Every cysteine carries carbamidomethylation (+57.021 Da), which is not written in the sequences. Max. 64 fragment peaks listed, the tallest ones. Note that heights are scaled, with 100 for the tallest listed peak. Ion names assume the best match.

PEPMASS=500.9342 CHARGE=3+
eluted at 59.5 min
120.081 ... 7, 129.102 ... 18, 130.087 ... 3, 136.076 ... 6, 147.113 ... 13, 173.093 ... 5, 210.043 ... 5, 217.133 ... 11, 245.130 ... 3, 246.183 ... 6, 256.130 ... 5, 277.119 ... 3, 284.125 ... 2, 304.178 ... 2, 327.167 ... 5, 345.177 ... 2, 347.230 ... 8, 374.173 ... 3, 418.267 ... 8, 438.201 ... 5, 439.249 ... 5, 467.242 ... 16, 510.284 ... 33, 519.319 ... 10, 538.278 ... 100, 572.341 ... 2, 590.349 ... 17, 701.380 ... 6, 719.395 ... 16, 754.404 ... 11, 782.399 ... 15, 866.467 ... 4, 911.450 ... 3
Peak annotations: [(147.113, "y1 +K"), (246.183, "y2 +V"), (347.230, "y3 +T"), (418.267, "y4 +A"), (519.319, "y5 +T"), (590.349, "y6 +A"), (719.395, "y7 +E"), (866.467, "y8 +F"), (304.178, "b2 +RF"), (467.242, "b3 +Y"), (538.278, "b4 +A"), (782.399, "b6 +PF"), (911.450, "b7 +E"), (129.102, "y1-H2O"), (130.087, "y1-NH3"), (572.341, "y6-H2O"), (701.380, "y7-H2O"), (439.249, "a3"), (510.284, "a4"), (754.404, "a6"), (173.093, "int AT"), (217.133, "int PF-CO"), (245.130, "int PF"), (277.119, "int FE"), (345.177, "int ATAT"), (374.173, "int PFE"), (120.081, "immonium F"), (136.076, "immonium Y")]
Peptide candidates:
- RFYAPFEATATVK [99%]
Elemental formula: C71H105N17O19
Monoisotopic mass: 1499.7773 Da
Explained intensity: 93%
Bonds covered: 11 of 12
Source protein: pyruvate carboxylase (BN1205_032410, V4YQK1)
Precursor neutral mass: 1499.781 Da

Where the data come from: Organism(s): Toxoplasma gondii RH. Digestion protease: trypsin. MS instrument: Q Exactive.